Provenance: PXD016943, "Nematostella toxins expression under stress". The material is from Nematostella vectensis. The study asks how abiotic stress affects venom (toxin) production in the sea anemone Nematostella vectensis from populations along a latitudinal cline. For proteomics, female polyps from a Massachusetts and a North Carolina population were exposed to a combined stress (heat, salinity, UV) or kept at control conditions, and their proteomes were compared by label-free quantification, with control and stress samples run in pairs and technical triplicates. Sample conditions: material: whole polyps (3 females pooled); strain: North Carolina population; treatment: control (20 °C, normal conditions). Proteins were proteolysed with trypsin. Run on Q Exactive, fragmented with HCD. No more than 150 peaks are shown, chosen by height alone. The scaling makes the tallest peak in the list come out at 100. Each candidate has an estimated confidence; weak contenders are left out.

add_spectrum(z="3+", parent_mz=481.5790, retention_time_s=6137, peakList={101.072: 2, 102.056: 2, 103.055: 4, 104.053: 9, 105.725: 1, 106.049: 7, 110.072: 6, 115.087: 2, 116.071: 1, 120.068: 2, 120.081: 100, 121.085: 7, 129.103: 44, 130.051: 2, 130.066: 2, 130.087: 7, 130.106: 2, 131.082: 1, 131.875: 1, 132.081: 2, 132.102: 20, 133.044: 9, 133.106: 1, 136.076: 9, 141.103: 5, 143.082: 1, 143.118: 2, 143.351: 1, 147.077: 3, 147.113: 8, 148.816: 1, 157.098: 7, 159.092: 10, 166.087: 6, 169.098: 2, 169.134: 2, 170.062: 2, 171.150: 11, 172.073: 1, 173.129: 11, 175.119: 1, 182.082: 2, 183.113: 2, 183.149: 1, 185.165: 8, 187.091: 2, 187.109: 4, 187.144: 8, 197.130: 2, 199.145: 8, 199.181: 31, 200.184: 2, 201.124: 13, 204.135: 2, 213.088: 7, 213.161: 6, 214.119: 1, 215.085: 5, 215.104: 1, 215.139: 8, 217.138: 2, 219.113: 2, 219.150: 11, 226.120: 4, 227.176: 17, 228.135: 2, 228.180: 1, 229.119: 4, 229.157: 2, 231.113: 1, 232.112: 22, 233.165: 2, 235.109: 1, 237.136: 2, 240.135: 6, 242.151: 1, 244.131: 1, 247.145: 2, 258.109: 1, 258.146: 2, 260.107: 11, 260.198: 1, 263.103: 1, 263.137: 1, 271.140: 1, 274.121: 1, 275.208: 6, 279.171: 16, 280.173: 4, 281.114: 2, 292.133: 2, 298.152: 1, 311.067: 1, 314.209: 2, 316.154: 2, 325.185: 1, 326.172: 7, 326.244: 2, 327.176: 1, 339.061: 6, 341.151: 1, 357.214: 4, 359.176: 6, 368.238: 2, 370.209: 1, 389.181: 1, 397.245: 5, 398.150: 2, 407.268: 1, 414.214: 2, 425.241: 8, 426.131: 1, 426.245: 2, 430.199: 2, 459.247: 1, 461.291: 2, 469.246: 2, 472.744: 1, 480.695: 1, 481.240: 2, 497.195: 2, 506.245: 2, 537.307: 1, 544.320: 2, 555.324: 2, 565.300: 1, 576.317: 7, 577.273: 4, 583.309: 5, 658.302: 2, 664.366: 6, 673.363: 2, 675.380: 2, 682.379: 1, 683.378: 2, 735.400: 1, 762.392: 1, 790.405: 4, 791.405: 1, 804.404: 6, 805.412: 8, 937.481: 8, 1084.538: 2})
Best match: C[Carbamidomethyl]VVFFDVDWKK
ID confidence: 0.99
Molecular formula: C69H99N15O17S | Calculated monoisotopic mass: 1441.7064 Da | Bond coverage: 9 of 10 | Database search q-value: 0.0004 | Precursor neutral mass: 1441.715 Da | Specificity: one end was not made by the enzyme
Peaks accounted for:
mz,ion
120.081,immonium F
121.085,immonium F 13C
129.103,y1-H2O
130.087,y1-NH3
133.044,a1
147.113,y1
159.092,immonium W
232.112,a2
260.107,b2
275.208,y2
359.176,b3
461.291,y3
469.246,y7^2
506.245,b4
576.317,y4
583.309,y9-H2O^2
675.380,y5
790.405,y6
791.405,y6 13C
937.481,y7
1084.538,y8